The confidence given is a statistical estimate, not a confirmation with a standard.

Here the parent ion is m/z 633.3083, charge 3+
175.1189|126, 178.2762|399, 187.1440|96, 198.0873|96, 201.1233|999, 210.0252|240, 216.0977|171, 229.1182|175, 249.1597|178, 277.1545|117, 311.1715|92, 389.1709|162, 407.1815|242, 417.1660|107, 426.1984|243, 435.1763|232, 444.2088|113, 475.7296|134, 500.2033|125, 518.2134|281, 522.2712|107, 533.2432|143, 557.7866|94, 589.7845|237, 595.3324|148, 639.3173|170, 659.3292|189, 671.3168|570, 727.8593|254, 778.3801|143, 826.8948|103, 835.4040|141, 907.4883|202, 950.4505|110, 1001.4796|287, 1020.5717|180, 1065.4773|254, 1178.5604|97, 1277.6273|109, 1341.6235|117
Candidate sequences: {"DLNTIYIDYQHLSM(+15.99)R": "confident, 99%"}
PTMs: oxidation on M14
Mass error: -0.5 ppm
Explained intensity: 70%
Bond coverage: 10 of 14
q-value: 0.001
Protein match: DNA replication licensing factor MCM6 (MCM6, P53091)
Position in protein: 147-161
Precursor neutral mass: 1896.903 Da
Specificity: one end was not made by the enzyme
Peak labels:
* 175.1189 = y(1)
* 522.2712 = y(4)
* 659.3292 = y(5)
* 950.4505 = y(7)
* 475.7296 = y(7) 2+
* 1065.4773 = y(8)
* 533.2432 = y(8) 2+
* 1178.5604 = y(9)
* 589.7845 = y(9) 2+
* 1341.6235 = y(10)
* 671.3168 = y(10) 2+
* 727.8593 = y(11) 2+
* 778.3801 = y(12) 2+
* 835.4040 = y(13) 2+
* 229.1182 = b(2)
* 444.2088 = b(4)
* 595.3324 = y(5)-CH4SO
* 1001.4796 = y(8)-CH4SO
* 557.7866 = y(9)-CH4SO 2+
* 1277.6273 = y(10)-CH4SO
* 639.3173 = y(10)-CH4SO 2+
* 826.8948 = y(13)-NH3 2+
* 426.1984 = b(4)-H2O
* 201.1233 = a(2)
* 198.0873 = NT-H2O internal
* 216.0977 = NT internal
* 249.1597 = IY-CO internal
* 277.1545 = IY internal

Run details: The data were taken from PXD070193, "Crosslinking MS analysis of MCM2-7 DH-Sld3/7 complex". Sampled organism(s): Saccharomyces cerevisiae. The sample: run type: fraction series; material: purified MCM2-7 double hexamer-Sld3/Sld7 protein complex; treatment: BS3 crosslinking; dose: 5 mM BS3; extract: tryptic peptides, size exclusion enriched crosslinked peptides; fraction: SEC fraction 10. Enzyme: trypsin. Mass spectrometer used: Orbitrap Fusion Lumos.